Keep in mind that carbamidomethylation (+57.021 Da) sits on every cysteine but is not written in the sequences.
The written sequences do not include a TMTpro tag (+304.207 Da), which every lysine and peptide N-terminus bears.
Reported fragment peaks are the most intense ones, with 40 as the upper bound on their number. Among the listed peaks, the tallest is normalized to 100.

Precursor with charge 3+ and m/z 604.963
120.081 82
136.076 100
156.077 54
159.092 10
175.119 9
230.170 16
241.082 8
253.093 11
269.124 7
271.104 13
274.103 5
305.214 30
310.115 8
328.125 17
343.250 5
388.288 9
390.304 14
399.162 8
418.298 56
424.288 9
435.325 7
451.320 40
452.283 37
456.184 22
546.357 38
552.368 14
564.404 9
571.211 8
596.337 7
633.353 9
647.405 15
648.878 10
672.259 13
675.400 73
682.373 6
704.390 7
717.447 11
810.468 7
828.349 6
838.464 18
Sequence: LQEYFGVTDGAGDH
Probability correct: 99%
Mods: only the fixed ones; Chemical formula: C74[13C]7H118N18[15N]2O27; Calculated mass: 1811.8651 Da; Matched intensity: 72%; Protein: Inosine triphosphate pyrophosphatase (Itpa, D3ZW55); Stretches of unproven order: G6-V7
Fragment matches:
m/z 156.077: y1+
m/z 271.104: y2+
m/z 328.125: y3+
m/z 399.162: y4+
m/z 456.184: y5+
m/z 571.211: y6+
m/z 672.259: y7+
m/z 828.349: y9+
m/z 418.298: b1+
m/z 546.357: b2+
m/z 675.400: b3+
m/z 838.464: b4+
m/z 253.093: y2-H2O+
m/z 310.115: y3-H2O+
m/z 390.304: a1+
m/z 647.405: a3+
m/z 810.468: a4+
m/z 274.103: internal TDG
m/z 120.081: immonium F
m/z 136.076: immonium Y
m/z 305.214: cleaved tag

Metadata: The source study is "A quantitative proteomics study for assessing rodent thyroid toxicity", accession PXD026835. Sample origin: Rattus norvegicus. Sample conditions: strain: Wistar (RjHan:WI), male; material: liver; fraction: 2. Proteins were proteolysed with trypsin. Instrument = Q Exactive HF; fragmentation = HCD.